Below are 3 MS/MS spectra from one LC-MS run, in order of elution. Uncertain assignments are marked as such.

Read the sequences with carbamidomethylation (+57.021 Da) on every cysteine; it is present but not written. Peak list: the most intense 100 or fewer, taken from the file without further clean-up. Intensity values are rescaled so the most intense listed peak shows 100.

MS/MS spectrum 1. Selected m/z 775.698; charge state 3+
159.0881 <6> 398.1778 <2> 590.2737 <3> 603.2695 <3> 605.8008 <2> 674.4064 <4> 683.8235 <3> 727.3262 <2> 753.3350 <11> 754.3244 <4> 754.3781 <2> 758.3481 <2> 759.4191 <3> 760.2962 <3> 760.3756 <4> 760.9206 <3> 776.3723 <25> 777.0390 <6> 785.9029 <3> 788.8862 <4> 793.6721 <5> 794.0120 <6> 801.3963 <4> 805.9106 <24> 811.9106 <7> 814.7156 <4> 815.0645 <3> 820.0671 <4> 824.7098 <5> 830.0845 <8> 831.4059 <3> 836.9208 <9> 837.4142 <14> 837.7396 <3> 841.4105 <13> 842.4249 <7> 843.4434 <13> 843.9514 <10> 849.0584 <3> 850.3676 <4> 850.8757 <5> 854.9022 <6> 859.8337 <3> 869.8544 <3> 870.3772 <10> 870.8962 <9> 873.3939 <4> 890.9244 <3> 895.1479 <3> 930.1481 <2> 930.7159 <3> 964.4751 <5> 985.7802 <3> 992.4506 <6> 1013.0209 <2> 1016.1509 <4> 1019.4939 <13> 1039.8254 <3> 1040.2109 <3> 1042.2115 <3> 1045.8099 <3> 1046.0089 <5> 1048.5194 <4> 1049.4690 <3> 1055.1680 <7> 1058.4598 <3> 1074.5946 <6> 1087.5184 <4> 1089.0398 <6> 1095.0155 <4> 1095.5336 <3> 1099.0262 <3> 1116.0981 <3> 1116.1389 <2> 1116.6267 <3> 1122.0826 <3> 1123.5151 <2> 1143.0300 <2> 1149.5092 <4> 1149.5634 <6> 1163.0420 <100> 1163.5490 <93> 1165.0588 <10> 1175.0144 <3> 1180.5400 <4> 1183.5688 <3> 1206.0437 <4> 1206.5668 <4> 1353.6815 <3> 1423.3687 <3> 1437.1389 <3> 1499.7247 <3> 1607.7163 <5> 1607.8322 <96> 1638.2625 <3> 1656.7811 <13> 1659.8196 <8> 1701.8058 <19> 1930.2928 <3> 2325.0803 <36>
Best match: ICNETGFGLGASVWGSVDQAEK (60%)
Interpreted peaks: y5 (590.27), b9 (992.45), y9 (1019.49), b10 (1049.47), precursor++ (1163.04), precursor++ 13C (1163.55), precursor (2325.08)

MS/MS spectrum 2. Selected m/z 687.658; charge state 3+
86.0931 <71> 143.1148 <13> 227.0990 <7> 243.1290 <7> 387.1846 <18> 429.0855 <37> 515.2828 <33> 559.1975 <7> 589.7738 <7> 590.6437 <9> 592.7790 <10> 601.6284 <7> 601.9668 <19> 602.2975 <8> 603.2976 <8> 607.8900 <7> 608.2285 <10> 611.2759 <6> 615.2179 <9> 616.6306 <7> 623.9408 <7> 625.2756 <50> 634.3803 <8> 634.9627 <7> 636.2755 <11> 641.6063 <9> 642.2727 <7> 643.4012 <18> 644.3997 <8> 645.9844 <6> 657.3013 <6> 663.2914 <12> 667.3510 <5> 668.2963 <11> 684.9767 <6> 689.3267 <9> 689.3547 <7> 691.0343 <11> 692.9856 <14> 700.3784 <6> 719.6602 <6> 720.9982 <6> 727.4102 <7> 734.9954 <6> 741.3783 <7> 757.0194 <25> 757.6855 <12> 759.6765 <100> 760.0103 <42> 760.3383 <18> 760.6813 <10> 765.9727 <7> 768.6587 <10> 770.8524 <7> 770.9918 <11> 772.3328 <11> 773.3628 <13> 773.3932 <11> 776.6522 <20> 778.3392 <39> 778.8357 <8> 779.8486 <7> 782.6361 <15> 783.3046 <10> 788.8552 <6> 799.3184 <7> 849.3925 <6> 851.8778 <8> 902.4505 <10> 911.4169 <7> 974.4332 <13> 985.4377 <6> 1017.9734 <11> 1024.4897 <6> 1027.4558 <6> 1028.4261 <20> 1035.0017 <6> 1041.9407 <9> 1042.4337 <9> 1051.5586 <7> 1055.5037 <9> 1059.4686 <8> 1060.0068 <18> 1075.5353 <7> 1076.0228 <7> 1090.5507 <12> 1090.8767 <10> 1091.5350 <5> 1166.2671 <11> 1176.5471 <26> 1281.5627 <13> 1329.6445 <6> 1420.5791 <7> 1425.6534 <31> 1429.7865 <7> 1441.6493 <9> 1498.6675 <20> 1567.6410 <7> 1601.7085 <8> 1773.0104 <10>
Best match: IPIGIFYEANDMTYEER (60%)
Interpreted peaks: y16++ (974.43), y11 (1420.58), y12 (1567.64)

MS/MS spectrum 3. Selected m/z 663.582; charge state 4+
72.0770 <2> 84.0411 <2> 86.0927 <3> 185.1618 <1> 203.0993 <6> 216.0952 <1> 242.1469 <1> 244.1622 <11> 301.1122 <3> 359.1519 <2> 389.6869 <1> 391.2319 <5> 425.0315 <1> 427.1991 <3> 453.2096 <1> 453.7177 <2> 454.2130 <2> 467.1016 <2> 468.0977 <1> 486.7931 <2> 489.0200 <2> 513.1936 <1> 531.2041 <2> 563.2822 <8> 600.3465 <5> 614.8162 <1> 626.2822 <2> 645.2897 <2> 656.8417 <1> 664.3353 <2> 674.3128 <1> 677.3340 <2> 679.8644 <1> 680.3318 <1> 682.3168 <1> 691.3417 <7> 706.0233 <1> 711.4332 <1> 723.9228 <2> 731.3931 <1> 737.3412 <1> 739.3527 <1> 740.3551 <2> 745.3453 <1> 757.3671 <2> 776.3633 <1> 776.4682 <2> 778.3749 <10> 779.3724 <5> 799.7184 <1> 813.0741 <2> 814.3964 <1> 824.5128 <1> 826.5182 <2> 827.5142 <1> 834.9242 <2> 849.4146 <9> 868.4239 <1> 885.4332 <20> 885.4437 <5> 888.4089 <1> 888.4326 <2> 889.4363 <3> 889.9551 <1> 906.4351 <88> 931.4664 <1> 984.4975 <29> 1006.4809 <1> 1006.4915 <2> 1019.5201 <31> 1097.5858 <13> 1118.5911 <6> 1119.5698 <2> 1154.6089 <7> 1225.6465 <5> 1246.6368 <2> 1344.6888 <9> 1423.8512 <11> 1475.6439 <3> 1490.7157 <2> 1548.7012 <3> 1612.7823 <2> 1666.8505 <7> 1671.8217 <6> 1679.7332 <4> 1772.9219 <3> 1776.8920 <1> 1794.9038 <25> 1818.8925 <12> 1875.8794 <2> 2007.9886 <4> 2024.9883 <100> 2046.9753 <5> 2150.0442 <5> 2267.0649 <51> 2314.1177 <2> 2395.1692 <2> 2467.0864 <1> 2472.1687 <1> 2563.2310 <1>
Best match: VDECPGHFGHIDLAMPVVQVGFVK (60%)
Interpreted peaks: y9++ (486.79), y7 (776.47), y22+++ (813.07), y21++ (1154.61), b14 (1548.70), b15 (1679.73), b17 (1875.88)

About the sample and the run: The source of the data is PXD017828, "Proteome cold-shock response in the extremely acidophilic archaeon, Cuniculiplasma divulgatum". Sample from Cuniculiplasma divulgatum. The study asks how the acidophilic archaeon Cuniculiplasma divulgatum responds to a short cold shock. Triplicate exponential cultures grown at 37 °C were split; one half was placed at 0 °C for 3 h while the other half stayed at 37 °C, and intracellular proteomes were compared by label-free quantification. Experimental condition: strain: S5 (JCM 30642T); material: cells; medium: modified DSMZ medium 88. Protein cleavage by trypsin.